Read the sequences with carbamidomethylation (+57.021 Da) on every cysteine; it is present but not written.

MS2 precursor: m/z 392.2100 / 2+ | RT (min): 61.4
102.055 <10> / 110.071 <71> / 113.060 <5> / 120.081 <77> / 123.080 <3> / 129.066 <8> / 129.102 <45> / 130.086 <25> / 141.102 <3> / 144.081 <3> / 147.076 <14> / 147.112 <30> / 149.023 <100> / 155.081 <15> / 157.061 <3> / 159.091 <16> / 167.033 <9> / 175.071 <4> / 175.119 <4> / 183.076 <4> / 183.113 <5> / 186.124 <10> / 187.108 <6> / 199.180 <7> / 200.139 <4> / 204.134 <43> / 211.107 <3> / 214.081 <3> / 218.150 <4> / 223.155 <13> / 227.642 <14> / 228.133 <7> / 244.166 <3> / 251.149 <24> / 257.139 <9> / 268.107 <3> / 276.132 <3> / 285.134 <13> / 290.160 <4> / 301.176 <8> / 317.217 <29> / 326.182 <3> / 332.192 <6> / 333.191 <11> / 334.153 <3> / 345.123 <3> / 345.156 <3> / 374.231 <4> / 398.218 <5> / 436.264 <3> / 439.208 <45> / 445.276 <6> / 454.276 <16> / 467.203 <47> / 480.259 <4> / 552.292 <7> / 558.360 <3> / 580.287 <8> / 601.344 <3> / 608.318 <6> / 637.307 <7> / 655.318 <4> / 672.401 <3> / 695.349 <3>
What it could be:
  [+43.0058]-THGQIGK, 0.85
  anything else, 0.15
Modifications: carbamylation on the N-terminus
Molecular formula: C32H54N12O11
Calculated monoisotopic mass: 782.4035 Da
Precursor mass error: +2.5 ppm
Protein match: B-cell lymphoma/leukemia 11B (BCL11B, Q9C0K0)
Taxon: Homo sapiens
Precursor neutral mass: 782.405 Da
Order not shown by the fragments: T1-G3
Fragment annotation: 147.112 (y1 +K) | 204.134 (y2 +G) | 317.217 (y3 +I) | 445.276 (y4 +Q) | 467.203 (b4) | 580.287 (b5 +I) | 637.307 (b6 +G) | 129.102 (y1-H2O) | 130.086 (y1-NH3) | 186.124 (y2-H2O) | 187.108 (y2-NH3) | 552.292 (a5) | 110.071 (Imm-H)

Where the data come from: The study covers Mycobacterium tuberculosis and Homo sapiens. Sample conditions: material: blood plasma; extract: FASP tryptic digest. The proteins underwent trypsin digestion. Fragmentation by HCD; spectra measured on Q Exactive.